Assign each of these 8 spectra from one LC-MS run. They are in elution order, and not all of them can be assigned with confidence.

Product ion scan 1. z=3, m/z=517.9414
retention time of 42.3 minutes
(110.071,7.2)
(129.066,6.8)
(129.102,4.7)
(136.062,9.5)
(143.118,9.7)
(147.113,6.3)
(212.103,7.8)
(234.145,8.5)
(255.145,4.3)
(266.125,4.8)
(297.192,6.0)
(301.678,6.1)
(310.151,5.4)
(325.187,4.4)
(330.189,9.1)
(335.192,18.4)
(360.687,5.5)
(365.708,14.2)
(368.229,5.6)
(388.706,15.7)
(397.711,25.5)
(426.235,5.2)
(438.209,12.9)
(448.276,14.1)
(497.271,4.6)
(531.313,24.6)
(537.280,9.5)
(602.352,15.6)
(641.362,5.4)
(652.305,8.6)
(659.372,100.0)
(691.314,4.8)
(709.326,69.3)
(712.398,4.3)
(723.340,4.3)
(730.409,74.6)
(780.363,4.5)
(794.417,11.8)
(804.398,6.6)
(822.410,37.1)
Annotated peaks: 147.113 y1, 234.145 y2, 335.192 y3, 448.276 y4, 531.313 y5, 602.352 y6, 301.678 y6^2, 659.372 y7, 330.189 y7^2, 730.409 y8, 365.708 y8^2, 310.151 b3, 438.209 b4, 537.280 b5, 652.305 b6, 709.326 b7, 822.410 b8, 129.102 y1-H2O, 641.362 y7-H2O, 712.398 y8-H2O, 691.314 b7-H2O, 804.398 b8-H2O, 794.417 a8, 129.066 int. AG, 212.103 int. GAT[-18.0106], 266.125 int. HQ, 325.187 int. GAT[-18.0106]L, 110.071 H immonium
Peptide candidates:
1. ATHQVDGLAGAT[-18.0106]LTSK - 90%
Chemical formula: C66H110N20O23
Error: -1.9 ppm
Bonds covered: 13 of 15
Observed mass: 1550.802 Da

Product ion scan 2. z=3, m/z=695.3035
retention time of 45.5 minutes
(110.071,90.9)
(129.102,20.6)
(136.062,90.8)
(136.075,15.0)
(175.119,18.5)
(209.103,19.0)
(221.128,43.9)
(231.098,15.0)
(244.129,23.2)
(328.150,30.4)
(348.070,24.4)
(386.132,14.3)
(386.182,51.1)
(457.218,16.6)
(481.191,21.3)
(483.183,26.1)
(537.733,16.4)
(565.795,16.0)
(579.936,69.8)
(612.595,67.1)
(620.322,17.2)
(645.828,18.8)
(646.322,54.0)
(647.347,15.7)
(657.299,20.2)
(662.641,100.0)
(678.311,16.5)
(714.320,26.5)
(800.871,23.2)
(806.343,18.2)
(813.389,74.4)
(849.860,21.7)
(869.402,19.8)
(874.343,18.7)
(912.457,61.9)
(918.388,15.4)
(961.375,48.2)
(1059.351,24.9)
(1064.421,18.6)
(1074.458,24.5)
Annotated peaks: 386.132 y3, 483.183 y4, 1059.351 y9, 849.860 y16^2, 918.388 y17^2, 612.595 y17^3, 386.182 b3, 457.218 b4, 657.299 b6, 714.320 b7, 813.389 b8, 912.457 b9, 874.343 y8-H3PO4, 961.375 y9-H3PO4, 481.191 y9-H3PO4^2, 1074.458 y10-H3PO4, 537.733 y10-H3PO4^2, 800.871 y16-H3PO4^2, 869.402 y17-H3PO4^2, 221.128 a2, 662.641 precursor-H3PO4^3, 209.103 int. HA, 110.071 H immonium
Peptide candidates:
1. TFHAEAGVVISAS[+79.9663]HNPHDD - 95%
Chemical formula: C86H127N26O33P
Error: +4.3 ppm
Bonds covered: 10 of 18
Observed mass: 2082.889 Da

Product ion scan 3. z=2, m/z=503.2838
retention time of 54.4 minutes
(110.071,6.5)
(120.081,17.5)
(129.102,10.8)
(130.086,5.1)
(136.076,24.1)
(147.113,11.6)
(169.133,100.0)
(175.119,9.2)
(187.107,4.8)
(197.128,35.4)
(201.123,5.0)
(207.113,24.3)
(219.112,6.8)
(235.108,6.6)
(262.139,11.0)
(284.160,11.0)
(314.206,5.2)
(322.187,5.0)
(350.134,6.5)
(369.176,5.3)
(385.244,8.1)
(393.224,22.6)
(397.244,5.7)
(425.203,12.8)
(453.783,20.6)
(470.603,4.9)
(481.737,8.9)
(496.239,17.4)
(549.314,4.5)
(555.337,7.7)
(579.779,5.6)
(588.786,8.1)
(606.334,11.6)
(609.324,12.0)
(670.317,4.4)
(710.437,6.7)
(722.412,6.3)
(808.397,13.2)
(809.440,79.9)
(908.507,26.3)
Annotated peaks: 147.113 y1, 262.139 y2, 425.203 y3, 496.239 y4, 609.324 y5, 722.412 y6, 809.440 y7, 908.507 y8, 197.128 b2, 284.160 b3, 397.244 b4, 129.102 y1-H2O, 130.086 y1-NH3, 169.133 a2, 187.107 int. VS, 201.123 int. SL, 207.113 int. AY-CO, 235.108 int. AY, 314.206 int. SLI, 350.134 int. AYD, 385.244 int. SLIA, 136.076 Y immonium
Peptide candidates:
1. PVSLIAYDK - 99%
Chemical formula: C47H76N10O14
Error: -1.2 ppm
Bonds covered: 8 of 8
Observed mass: 1004.553 Da

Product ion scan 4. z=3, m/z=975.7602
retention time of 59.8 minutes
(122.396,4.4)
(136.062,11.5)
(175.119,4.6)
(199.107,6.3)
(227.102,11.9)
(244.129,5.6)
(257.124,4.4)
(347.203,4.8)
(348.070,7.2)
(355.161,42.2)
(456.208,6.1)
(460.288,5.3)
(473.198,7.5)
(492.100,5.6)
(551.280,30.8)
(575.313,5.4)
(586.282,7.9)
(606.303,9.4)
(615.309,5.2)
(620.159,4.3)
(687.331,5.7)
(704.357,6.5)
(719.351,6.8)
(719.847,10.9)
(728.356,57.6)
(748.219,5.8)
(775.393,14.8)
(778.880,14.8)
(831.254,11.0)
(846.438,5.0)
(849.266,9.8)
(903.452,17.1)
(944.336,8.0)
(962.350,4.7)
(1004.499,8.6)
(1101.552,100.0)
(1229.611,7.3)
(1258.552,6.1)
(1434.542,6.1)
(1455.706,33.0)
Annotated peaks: 175.119 y1, 347.203 y3, 460.288 y4, 575.313 y5, 704.357 y6, 775.393 y7, 846.438 y8, 903.452 y9, 1004.499 y10, 1101.552 y11, 551.280 y11^2, 1229.611 y12, 615.309 y12^2, 1455.706 y14, 728.356 y14^2, 778.880 y15^2, 687.331 y6-NH3, 606.303 y12-H2O^2, 719.351 y14-H2O^2, 719.847 y14-NH3^2, 199.107 int. TP, 227.102 int. PE, 257.124 int. QQ, 355.161 int. PEQ, 456.208 int. QTPE, 473.198 int. DQQT
Peptide candidates:
1. MADEQQT[+79.9663]LDQQTPEQPTGAAEDLTAR as its M+1 isotope - 75%
2. MADEQQTLDQQT[+79.9663]PEQPTGAAEDLTAR as its M+1 isotope - 5%
3. something unlisted - 20%
The site of the modification is ambiguous.
Observed mass: 2924.259 Da (M+1 peak)

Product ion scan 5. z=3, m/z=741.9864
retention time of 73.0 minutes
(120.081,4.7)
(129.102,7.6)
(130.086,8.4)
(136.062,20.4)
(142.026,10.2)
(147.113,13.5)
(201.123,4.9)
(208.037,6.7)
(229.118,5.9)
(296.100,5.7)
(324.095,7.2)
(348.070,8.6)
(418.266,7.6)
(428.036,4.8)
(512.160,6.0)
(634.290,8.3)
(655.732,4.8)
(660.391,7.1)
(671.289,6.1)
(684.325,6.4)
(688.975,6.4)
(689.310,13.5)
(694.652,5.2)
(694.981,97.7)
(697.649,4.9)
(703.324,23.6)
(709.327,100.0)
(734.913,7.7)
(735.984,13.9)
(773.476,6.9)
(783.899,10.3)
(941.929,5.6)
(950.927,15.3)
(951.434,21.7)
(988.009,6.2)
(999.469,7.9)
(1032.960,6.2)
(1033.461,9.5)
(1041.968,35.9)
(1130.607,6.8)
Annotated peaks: 147.113 y1, 418.266 y4, 660.391 y6, 773.476 y7, 1130.607 y11, 129.102 y1-H2O, 130.086 y1-NH3, 201.123 y4-NH3^2
Peptide candidates:
1. EAPS[+79.9663]Y[+79.9663]ADQAGGNELLETGIK as its M+1 isotope - 85%
2. something unlisted - 15%
Chemical formula: C88H141N23O40P2
Bonds covered: 5 of 19
Observed mass: 2222.937 Da (M+1 peak)

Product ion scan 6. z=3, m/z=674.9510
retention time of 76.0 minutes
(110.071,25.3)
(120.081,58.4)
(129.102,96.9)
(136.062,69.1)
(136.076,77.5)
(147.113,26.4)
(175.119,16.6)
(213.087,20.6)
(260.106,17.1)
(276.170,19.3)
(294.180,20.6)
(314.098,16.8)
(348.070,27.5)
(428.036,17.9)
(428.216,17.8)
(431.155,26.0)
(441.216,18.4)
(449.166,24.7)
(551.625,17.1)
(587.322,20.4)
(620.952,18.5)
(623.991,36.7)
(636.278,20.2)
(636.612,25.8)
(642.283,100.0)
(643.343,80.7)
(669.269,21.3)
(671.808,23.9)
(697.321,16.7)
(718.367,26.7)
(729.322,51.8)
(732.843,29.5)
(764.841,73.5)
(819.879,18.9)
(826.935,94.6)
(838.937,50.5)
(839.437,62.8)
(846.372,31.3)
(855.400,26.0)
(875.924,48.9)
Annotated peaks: 175.119 y1, 587.322 y6, 718.367 y7, 428.216 y8^2, 213.087 b2, 642.283 precursor-H3PO4^3, 669.269 precursor-NH3^3, 110.071 H immonium
Peptide candidates:
1. PDGQM[+15.9949]GNS[+79.9663]EVGHMNLGAGR - 60%
2. something unlisted - 40%
Observed mass: 2021.831 Da

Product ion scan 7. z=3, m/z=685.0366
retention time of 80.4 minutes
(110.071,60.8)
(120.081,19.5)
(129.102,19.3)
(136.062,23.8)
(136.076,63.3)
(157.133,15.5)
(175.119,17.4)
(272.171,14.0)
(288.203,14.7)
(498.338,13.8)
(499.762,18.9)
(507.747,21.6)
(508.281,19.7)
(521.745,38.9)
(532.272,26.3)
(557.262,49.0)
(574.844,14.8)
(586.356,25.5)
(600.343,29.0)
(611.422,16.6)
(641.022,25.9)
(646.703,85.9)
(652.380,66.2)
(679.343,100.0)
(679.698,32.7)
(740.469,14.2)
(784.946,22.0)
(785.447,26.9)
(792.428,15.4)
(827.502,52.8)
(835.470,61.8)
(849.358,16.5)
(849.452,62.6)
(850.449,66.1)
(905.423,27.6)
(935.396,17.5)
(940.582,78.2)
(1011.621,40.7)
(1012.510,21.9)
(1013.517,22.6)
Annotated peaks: 175.119 y1, 288.203 y2, 532.272 y4, 679.343 y5, 792.428 y6, 849.452 y7, 1012.510 y8, 120.081 F immonium, 136.076 Y immonium, 850.449 y7 isotope, 1013.517 y8 isotope
Peptide candidates:
1. SRLQKIGQEYGIFDEIR as its M+1 isotope - 85%
2. something unlisted - 15%
Chemical formula: C91H146N26O28
Bonds covered: 7 of 16
Observed mass: 2052.088 Da (M+1 peak)

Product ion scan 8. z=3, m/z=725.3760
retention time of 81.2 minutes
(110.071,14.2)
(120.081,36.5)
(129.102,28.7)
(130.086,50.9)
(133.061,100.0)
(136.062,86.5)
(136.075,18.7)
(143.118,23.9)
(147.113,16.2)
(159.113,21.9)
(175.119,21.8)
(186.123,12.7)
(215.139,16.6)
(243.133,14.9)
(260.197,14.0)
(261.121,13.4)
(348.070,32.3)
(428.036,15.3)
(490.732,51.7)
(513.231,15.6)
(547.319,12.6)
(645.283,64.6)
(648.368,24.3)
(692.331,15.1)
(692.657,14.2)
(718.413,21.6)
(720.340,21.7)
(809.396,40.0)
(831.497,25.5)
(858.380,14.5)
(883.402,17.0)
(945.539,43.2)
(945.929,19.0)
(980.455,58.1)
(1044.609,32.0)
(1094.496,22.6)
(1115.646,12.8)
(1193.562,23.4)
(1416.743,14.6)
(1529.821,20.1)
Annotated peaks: 133.061 y1, 261.121 y3, 645.283 y7, 718.413 b6, 831.497 b7, 945.539 b9, 1044.609 b10, 1115.646 b11, 1416.743 b14, 1529.821 b15, 513.231 int. PASEGA, 136.075 Y immonium
Peptide candidates:
1. KLAEYLIGGVAADDLPASEGAN - 90%
Chemical formula: C95H152N24O34
Error: +7.3 ppm
Bonds covered: 9 of 21
Observed mass: 2173.106 Da

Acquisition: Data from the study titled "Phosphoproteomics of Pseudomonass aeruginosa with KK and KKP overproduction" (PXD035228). Sample species: Pseudomonas aeruginosa PAO1. Recorded for this sample: strain: PAO1; genotype: overexpression of pfkA-pfkB-pfpC (KKP) from pHERD20T; treatment: L-arabinose induction; medium: LB with ampicillin. Digest: trypsin. Peptides were fragmented with HCD and the spectra were recorded on Q Exactive HF.